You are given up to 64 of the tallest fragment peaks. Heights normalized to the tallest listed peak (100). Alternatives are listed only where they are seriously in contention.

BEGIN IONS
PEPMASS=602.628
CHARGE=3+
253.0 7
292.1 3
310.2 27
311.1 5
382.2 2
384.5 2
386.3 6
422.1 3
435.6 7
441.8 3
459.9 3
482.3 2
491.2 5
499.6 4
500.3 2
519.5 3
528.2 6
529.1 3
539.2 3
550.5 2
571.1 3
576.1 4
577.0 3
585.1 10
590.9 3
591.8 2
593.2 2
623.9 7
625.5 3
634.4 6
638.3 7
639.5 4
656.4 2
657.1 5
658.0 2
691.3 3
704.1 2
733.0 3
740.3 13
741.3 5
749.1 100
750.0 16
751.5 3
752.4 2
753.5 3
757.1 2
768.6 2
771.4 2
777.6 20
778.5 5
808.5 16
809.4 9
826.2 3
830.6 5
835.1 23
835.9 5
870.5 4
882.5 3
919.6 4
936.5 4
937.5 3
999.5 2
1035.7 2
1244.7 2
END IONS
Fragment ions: 310.2 y2 +YK, 539.2 y4 +ND, 751.5 y6 +LV, 808.5 y7 +G, 936.5 y8 +Q, 1035.7 y9 +V, 704.1 y12²⁺ +QKD, 777.6 y13²⁺ +F, 835.1 y14²⁺ +D, 253.0 b2 +HD, 656.4 b5 +FQK, 771.4 b6 +D, 870.5 b7 +V, 585.1 b10²⁺ +QGL, 634.4 b11²⁺ +V, 749.1 b13²⁺ +ND, 830.6 b14²⁺ +Y, 292.1 y2-H2O, 382.2 b3-H2O, 740.3 b13-NH3²⁺ or b13-H2O²⁺, 809.4 y7 isotope
Sequence: HDFQKDVQGLVNDYK
Probability: 0.99
Theoretical neutral mass: 1804.8744 Da
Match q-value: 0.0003

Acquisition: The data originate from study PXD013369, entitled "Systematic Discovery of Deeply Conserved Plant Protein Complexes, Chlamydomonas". The biological source of the sample is Chlamydomonas reinhardtii. Sample conditions: run type: fraction series; strain: UTEX 2337 (cell wall-less); material: whole cells; extract: nuclear extract (CelLytic PN kit); method: size exclusion fractionation (BioSep-SEC-s4000), Orbitrap Fusion; fraction: 34. The protease used was trypsin. Fragments were measured at unit resolution, so match them within 0.5 m/z.